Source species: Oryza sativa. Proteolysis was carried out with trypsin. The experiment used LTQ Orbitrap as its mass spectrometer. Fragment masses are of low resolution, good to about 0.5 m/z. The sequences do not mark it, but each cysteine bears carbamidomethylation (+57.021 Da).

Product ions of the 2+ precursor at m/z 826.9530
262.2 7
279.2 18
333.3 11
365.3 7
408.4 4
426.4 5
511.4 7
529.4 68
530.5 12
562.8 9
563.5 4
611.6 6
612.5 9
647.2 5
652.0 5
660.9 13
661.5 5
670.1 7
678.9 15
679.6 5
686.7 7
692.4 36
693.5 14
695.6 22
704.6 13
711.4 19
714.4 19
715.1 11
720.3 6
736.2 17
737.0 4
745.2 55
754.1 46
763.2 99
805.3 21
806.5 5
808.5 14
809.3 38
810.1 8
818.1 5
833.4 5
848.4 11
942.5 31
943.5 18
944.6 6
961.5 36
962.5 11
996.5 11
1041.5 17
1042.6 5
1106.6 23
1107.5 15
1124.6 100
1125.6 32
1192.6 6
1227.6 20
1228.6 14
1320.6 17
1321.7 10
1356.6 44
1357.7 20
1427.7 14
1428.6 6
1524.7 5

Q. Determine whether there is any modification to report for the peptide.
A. No, nothing to report.

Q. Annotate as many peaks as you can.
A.
333.3,y3 +SVK
529.4,y5 +PV
692.4,y6 +Y
805.3,y7 +L
942.5,y8 +H
1041.5,y9 +V
1227.6,y11 +GE
1356.6,y12 +E
678.9,y12(2+)
1427.7,y13 +A
714.4,y13(2+)
1524.7,y14 +P
763.2,y14(2+)
426.4,b4
612.5,b6 +GE
711.4,b7 +V
848.4,b8 +H
961.5,b9 +L
1124.6,b10 +Y
562.8,b10(2+)
1320.6,b12 +PV
660.9,b12(2+)
511.4,y5-18
279.2,b3-18
408.4,b4-18
1106.6,b10-18
754.1,b14(2+) or y14-18(2+)
818.1,precursor-18(2+)
530.5,y5 iso1
693.5,y6 iso1
806.5,y7 iso1
962.5,b9 iso1
1042.6,y9 iso1
1125.6,b10 iso1
1228.6,y11 iso1
1321.7,b12 iso1
1357.7,y12 iso1
1428.6,y13 iso1

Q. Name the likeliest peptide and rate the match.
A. KPAEGEVHLYPVSVK - 99%

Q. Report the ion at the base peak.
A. m/z 1124.6 is assigned as b10, that is, the first 10 residues (KPAEGEVHLY), charge 1+.

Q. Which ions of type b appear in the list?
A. b4, b6, b7, b8, b9, b10 and b12.

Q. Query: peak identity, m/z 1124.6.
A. The annotation at m/z 1124.6 is b10, which stands for the first 10 residues (KPAEGEVHLY), charge 1+.